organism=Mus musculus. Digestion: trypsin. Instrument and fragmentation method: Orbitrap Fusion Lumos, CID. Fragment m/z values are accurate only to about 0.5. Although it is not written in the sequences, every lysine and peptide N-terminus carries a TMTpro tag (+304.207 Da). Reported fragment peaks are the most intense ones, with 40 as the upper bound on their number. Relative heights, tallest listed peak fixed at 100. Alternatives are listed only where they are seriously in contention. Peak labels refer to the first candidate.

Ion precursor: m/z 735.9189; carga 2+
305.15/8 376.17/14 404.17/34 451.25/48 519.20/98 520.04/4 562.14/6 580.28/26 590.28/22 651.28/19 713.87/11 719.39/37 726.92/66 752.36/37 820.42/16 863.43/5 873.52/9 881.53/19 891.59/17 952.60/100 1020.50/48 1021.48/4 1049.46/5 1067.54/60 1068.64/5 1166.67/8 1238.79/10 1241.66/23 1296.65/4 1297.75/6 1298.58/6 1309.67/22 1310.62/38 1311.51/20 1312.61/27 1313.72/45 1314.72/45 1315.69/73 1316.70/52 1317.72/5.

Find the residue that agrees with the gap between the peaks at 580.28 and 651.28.
The observed gap, 71.00, agrees with the residue mass of alanine (A), 71.04.

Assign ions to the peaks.
mz,ion
451.25,y1 +K
580.28,y2 +E
651.28,y3 +A
752.36,y4 +T
881.53,y5 +E
952.60,y6 +A
1067.54,y7 +D
404.17,b1 +V
519.20,b2 +D
590.28,b3 +A
719.39,b4 +E
820.42,b5 +T
891.59,b6 +A
1020.50,b7 +E
1049.46,y7-H2O
873.52,b6-H2O
376.17,a1
726.92,p-H2O++
520.04,b2 iso1
1021.48,b7 iso1
1068.64,y7 iso1

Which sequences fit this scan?
VDAETAEK
Match confidence: almost certain, 99%
Competing matches: n/a

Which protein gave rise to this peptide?
Immunoglobulin G-binding protein G (spg, P06654, Streptococcus sp.), residues 317 to 324.

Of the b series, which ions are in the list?
b1, b2, b3, b4, b5, b6 and b7.

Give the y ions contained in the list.
y1, y2, y3, y4, y5, y6 and y7.

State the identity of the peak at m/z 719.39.
The signal at m/z 719.39 corresponds to b4, namely the first 4 residues (VDAE), charge 1+.